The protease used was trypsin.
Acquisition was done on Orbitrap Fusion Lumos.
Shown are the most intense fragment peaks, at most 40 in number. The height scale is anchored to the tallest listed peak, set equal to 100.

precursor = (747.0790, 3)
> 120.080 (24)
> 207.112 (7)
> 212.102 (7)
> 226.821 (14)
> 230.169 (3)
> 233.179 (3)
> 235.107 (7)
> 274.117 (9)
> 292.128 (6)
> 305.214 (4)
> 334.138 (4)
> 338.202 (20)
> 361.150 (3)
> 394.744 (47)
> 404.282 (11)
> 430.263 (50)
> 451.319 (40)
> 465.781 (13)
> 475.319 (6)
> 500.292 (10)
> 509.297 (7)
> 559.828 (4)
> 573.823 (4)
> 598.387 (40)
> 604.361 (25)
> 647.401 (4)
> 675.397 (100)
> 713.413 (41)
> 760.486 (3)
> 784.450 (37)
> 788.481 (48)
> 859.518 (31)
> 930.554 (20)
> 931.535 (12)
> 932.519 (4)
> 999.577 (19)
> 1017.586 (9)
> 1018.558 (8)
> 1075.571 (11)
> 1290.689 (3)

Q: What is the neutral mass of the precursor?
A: From (m/z − 1.00728) × 3 we get 2238.215 Da.

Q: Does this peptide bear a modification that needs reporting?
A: Yes, the peptide carries a TMTpro tag on the N-terminus and a TMTpro tag on K16.

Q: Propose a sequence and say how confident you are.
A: (tmtpro)-VAEAIAASFGSFADFK(tmtpro)
Chance of being right: 99%

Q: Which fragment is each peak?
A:
y1 +K(tmtpro) 451.319
y2 +F 598.387
y3 +D 713.413
y4 +A 784.450
y6 +SF 1018.558
y7 +G 1075.571
b1 +(tmtpro)-V 404.282
b2 +A 475.319
b3 +E 604.361
b4 +A 675.397
b5 +I 788.481
b6 +A 859.518
b7 +A 930.554
b8 +S 1017.586
b8-18 999.577
b11-18 1290.689
a4 647.401
a5 760.486
SF-28 internal 207.112
SF internal 235.107
SFG-18 internal 274.117
SFG internal 292.128
FAD internal 334.138
imm F 120.080
whole tag 305.214

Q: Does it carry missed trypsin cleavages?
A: No, none.

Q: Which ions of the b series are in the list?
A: b1, b2, b3, b4, b5, b6, b7 and b8.